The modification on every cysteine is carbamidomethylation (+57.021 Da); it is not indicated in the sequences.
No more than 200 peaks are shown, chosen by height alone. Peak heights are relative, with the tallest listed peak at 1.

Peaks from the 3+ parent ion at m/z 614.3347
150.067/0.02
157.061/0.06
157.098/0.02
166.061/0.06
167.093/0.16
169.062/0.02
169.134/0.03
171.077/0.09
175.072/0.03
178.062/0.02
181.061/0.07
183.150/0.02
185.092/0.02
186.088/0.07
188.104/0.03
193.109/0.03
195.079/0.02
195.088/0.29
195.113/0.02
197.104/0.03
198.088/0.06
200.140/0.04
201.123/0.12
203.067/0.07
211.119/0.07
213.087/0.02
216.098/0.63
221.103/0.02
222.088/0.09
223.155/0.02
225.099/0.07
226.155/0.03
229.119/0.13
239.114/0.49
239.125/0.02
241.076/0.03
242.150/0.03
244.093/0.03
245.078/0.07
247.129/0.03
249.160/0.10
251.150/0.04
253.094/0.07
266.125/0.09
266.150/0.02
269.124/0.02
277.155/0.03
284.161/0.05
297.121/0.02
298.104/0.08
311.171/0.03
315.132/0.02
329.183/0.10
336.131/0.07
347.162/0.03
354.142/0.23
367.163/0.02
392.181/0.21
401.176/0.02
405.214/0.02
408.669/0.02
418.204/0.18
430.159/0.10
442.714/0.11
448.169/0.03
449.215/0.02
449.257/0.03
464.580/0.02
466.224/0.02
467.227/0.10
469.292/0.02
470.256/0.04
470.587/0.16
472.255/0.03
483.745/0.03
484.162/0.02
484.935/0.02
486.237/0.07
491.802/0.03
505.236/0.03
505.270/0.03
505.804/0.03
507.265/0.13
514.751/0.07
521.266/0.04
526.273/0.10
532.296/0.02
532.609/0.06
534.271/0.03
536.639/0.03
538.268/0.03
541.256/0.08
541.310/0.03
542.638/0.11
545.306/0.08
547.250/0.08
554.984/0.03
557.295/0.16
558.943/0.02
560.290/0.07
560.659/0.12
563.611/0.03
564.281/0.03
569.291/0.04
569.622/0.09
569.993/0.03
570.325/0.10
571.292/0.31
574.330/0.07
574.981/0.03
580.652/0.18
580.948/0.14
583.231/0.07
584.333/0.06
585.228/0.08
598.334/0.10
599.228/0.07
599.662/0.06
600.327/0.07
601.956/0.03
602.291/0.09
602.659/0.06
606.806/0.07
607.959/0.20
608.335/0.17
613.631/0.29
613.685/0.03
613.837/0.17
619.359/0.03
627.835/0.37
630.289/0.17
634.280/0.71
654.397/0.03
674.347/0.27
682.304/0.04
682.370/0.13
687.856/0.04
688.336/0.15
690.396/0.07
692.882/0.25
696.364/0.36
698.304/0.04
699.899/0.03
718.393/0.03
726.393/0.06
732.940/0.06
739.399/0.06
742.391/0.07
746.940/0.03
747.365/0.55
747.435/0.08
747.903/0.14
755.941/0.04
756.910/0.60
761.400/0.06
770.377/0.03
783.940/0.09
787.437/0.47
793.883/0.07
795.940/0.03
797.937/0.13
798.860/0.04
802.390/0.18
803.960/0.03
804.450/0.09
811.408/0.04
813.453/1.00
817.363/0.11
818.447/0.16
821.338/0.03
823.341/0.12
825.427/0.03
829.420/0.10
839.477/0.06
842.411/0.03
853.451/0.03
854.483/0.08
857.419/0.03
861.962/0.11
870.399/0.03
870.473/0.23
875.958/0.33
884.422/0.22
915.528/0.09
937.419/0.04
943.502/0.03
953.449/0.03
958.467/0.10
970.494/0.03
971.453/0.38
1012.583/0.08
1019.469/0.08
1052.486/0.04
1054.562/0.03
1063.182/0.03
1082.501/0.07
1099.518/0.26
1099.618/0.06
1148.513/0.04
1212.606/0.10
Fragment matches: 247.129 y2 +LD, 545.306 y5 +RAA, 674.347 y6 +E, 787.437 y7 +I, 915.528 y8 +K, 1012.583 y9 +P, 1099.618 y10 +S, 692.882 y12 2+ +ER, 756.910 y13 2+ +Q, 813.453 y14 2+ +L, 542.638 y14 3+, 870.473 y15 2+ +N, 580.652 y15 3+, 216.098 b2 +TN, 329.183 b3 +L, 742.391 b6 +QER, 829.420 b7 +S, 1054.562 b9 +PK, 584.333 b10 2+ +I, 797.937 b14 2+, 854.483 b15 2+ +L, 229.119 y2-H2O, 449.257 y8-H2O 2+, 541.310 y10-H2O 2+, 619.359 y11-H2O 2+, 747.903 y13-H2O 2+, 804.450 y14-H2O 2+, 861.962 y15-NH3 2+, 198.088 b2-H2O, 311.171 b3-H2O, 811.408 b7-H2O, 718.393 b12-NH3 2+, 188.104 a2, 608.335 precursor-H2O 3+, 469.292 int RSPK
Top hit: TNLQERSPKIERAALD
Confidence: confident, 99%
Next best: n/a
Modifications: none; Chemical formula: C77H133N25O27; Mass error: +1.1 ppm; Share of listed intensity explained: 29%

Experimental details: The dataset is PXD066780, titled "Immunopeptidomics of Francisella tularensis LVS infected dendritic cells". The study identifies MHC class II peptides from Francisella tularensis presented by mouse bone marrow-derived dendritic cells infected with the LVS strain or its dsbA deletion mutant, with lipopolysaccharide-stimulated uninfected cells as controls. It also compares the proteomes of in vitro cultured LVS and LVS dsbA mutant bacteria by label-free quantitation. The peptides were not produced by a protease digestion step. Measurements were performed with Q Exactive as the instrument.